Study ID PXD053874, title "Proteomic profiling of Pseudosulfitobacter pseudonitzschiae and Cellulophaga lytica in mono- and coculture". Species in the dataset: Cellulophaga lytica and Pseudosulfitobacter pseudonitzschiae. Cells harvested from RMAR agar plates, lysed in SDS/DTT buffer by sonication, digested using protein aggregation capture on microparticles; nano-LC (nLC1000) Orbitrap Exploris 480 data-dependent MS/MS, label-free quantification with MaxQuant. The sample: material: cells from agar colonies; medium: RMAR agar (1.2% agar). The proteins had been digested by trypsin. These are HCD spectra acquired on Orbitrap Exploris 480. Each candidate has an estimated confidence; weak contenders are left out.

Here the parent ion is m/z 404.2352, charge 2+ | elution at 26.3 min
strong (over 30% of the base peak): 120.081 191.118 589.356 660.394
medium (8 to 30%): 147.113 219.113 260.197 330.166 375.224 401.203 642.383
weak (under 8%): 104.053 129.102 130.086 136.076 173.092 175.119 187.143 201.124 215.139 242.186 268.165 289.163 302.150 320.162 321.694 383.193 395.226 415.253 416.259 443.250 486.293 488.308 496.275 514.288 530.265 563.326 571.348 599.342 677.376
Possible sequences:
1. FATLDIK | 0.99
Mods: none
Chemical formula: C38H62N8O11
Calculated mass: 806.4538 Da
Mass error: +2.5 ppm
Bonds covered: 6 of 6
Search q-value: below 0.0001
Organism: Cellulophaga lytica
Order taken from the database: none
Assigned peaks: 120.081 immonium F | 589.356 y5 | 191.118 a2 | 660.394 y6 | 260.197 y2 | 330.166 internal TLD | 219.113 b2 | 147.113 y1 | 642.383 y6-H2O | 375.224 y3 | 401.203 internal ATLD | 129.102 y1-H2O | 488.308 y4 | 215.139 internal TL | 395.226 p-H2O++ | 530.265 b5-H2O | 130.086 y1-NH3 | 320.162 b3 | 443.250 internal TLDI | 187.143 internal TL-CO | 173.092 internal AT | 242.186 y2-H2O | 571.348 y5-H2O | 321.694 y6-H2O++ | 302.150 b3-H2O